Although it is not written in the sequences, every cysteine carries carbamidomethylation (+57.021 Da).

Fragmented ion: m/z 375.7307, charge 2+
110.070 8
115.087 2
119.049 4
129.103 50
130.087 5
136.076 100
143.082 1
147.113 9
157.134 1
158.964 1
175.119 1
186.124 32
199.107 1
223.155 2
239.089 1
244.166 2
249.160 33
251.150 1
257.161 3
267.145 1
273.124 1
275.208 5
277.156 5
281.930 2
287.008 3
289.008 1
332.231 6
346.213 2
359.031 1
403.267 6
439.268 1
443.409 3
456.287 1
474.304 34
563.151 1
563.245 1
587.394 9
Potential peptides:
* YLAAGKK (confidence 0.99)
Modifications: none; Molecular formula: C35H59N9O9; Precursor mass error: +4.4 ppm; Explained intensity: 87%; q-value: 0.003; From protein: Benzoyl-CoA reductase, subunit C (HMPREF9195_01437, A0AA87NRR8); Neutral mass: 749.447 Da
Identified fragments: {"115.087": "internal-AA-CO", "129.103": "y1-H2O", "130.087": "y1-NH3", "136.076": "Y immonium", "143.082": "internal-AA", "147.113": "y1", "186.124": "internal-GK", "249.160": "a2", "257.161": "internal-AGK", "275.208": "y2", "277.156": "b2", "332.231": "y3", "403.267": "y4", "474.304": "y5", "587.394": "y6"}

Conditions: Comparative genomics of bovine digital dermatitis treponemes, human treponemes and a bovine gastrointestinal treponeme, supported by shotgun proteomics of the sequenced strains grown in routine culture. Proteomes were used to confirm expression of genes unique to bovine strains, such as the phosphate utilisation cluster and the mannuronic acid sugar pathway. The sample: organism: Treponema sp. T19; material: cell pellet. The protease used was trypsin. Acquisition instrument: Q Exactive.